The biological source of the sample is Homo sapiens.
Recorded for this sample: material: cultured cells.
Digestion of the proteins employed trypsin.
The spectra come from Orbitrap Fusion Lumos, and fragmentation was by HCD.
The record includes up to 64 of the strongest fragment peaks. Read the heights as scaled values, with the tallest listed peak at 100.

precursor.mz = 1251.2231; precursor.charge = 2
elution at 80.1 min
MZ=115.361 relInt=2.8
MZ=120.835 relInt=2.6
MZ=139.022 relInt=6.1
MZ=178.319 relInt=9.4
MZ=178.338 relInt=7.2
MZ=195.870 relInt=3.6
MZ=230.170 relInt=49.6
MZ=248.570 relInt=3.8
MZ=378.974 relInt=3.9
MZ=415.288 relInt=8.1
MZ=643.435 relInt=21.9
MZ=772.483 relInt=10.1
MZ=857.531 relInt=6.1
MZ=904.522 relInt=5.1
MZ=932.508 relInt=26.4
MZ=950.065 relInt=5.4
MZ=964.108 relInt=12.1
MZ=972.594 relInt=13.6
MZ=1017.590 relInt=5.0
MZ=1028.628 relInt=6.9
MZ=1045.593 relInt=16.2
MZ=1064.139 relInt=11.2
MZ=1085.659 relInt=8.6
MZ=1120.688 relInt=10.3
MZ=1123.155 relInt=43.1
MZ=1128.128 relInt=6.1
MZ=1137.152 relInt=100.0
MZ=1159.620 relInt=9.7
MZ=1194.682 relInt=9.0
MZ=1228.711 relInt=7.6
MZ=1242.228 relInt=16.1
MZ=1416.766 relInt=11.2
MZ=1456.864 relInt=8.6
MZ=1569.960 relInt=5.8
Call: C(+57.02)TLAEK(+229.16)LGGSAVISLEGK(+229.16)PL [0.99]
Modified residues: carbamidomethylation on C1, a TMT 6/10/11-plex tag on K6 and a TMT 6/10/11-plex tag on K18 | Molecular formula: C105[13C]8H195N25[15N]2O33S | Calculated monoisotopic mass: 2500.4340 Da | Matched intensity: 71% | Backbone bonds with an ion: 12 of 19 | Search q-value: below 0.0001 | Protein match: Cofilin-1 (CFL1, P23528) | Location: 147-166 | Organism: Homo sapiens | Neutral mass: 2500.432 Da | Order not shown by the fragments: C1-T2, S10-V12, S14-L15, G17-K18, P19-L20
Fragment annotation:
643.435 → y4
772.483 → y5
972.594 → y7
1456.864 → y13
1569.960 → y14
964.108 → y15^2
1028.628 → y16^2
1064.139 → y17^2
1120.688 → y18^2
932.508 → b6
1045.593 → b7
1159.620 → b9
1416.766 → b12
1137.152 → b18^2
1242.228 → parent-18^2
415.288 → int. GK(+229.16)
230.170 → whole tag